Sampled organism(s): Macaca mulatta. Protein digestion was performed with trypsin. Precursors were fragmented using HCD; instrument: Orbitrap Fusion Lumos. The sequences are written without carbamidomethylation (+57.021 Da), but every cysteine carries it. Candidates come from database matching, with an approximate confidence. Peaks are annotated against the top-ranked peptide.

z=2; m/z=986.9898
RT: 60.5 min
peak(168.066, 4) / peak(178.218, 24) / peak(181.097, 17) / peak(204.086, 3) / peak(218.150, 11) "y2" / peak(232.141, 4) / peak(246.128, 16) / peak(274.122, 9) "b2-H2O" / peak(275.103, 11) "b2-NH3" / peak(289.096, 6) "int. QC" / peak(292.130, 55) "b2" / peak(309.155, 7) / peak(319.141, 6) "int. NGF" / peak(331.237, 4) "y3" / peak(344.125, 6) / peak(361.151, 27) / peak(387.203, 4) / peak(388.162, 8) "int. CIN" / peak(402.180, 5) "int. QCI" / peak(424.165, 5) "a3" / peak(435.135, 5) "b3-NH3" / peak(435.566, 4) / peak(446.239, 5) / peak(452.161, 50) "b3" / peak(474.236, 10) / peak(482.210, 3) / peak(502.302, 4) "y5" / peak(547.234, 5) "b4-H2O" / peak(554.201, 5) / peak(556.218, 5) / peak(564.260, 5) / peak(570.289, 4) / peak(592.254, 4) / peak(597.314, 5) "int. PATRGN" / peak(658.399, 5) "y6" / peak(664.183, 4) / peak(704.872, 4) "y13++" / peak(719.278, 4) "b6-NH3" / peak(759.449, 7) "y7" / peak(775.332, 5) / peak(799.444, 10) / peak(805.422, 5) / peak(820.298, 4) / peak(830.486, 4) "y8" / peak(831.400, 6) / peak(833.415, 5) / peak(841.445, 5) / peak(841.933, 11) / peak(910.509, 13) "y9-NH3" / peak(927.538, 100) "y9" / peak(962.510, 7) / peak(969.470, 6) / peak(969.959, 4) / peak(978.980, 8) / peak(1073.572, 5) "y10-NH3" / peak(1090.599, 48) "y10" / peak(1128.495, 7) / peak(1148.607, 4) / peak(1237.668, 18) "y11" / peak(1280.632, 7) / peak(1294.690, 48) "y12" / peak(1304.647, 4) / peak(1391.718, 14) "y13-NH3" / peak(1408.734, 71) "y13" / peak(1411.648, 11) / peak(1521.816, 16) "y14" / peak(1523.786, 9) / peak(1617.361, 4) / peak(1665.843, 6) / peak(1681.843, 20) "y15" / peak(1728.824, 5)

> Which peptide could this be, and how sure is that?
YQCINGFYPATRGNIAK - 0.99

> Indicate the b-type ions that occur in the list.
b2 and b3.

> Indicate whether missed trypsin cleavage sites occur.
Number missed: 1, directly after R12.

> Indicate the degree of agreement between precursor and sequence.
theoretical_mz=986.9885; error=+1.3 ppm.